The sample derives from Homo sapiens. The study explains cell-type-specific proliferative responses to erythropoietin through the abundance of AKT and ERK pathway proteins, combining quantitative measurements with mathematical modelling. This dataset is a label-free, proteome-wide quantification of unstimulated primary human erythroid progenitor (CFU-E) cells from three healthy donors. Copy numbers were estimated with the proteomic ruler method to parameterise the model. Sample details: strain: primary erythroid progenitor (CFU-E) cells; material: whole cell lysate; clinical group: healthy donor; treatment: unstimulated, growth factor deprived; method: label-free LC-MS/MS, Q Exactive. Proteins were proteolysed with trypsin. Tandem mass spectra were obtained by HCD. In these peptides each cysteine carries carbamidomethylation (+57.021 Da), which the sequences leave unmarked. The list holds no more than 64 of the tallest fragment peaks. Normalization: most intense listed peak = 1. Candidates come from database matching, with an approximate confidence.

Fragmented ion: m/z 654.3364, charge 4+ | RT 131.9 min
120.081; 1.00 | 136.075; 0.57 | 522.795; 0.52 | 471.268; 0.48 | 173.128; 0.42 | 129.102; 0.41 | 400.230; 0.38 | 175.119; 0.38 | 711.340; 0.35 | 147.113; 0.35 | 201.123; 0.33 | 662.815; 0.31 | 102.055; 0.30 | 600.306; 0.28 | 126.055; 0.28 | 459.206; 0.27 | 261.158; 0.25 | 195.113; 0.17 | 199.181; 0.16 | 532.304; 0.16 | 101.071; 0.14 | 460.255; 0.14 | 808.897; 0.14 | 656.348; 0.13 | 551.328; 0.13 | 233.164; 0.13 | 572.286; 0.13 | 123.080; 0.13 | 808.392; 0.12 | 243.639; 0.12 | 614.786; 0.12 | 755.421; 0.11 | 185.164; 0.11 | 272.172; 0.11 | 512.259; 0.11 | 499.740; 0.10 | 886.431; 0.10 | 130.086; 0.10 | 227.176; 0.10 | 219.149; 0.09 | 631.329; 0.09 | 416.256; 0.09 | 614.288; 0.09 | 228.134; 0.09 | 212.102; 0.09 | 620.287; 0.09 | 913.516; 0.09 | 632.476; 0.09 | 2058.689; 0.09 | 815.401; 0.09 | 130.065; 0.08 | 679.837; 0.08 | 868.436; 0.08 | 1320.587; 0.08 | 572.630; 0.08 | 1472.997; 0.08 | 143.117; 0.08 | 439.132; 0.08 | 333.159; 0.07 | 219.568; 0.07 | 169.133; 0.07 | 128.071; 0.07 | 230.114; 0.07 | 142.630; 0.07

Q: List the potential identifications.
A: SLEEILNSIPPPPPPAM(+15.99)TNEAGAPR
How sure: 0.99

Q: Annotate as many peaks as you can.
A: 471.27 is y5+; 173.13 is a2+; 400.23 is y4+; 175.12 is y1+; 711.34 is y14++; 201.12 is b2+; 662.82 is y13++; 102.06 is Imm-E; 600.31 is y6+; 459.21 is b4+; 460.26 is int(PPPPA); 808.90 is y16++ 13C; 572.29 is b5+; 808.39 is y16++; 614.79 is y12++ 13C; 272.17 is y2+; 614.29 is y12++; 815.40 is y8+; 868.44 is b8-H2O+